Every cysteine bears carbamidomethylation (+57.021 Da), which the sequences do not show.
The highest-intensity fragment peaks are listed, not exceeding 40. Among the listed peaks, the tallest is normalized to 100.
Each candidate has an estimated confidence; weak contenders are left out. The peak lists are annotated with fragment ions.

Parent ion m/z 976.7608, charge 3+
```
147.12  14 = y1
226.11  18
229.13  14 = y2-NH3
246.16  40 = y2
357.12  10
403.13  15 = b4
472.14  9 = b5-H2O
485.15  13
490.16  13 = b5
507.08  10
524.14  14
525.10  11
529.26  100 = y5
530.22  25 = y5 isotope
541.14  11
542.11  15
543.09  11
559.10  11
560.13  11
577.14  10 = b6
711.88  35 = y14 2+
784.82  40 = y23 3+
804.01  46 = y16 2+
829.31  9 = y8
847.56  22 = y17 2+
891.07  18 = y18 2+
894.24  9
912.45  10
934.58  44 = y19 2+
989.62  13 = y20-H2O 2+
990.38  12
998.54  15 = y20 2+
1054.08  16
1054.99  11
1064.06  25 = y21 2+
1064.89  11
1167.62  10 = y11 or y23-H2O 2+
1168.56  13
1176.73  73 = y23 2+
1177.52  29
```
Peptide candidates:
- SSNNSSPQMQSSSPSPASSNHANDPADVK | 0.99
Modified residues: none
Elemental formula: C115H182N38O50S
Calculated mass: 2927.2588 Da
Precursor error: +0.6 ppm
Share of listed intensity explained: 70%
Precursor neutral mass: 2927.261 Da

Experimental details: Organisms in this study: Drosophila melanogaster and Homo sapiens. Experimental condition: strain: S2. Proteins were proteolysed with trypsin. These spectra were measured on Orbitrap Fusion. Fragment tolerance: 0.5 m/z.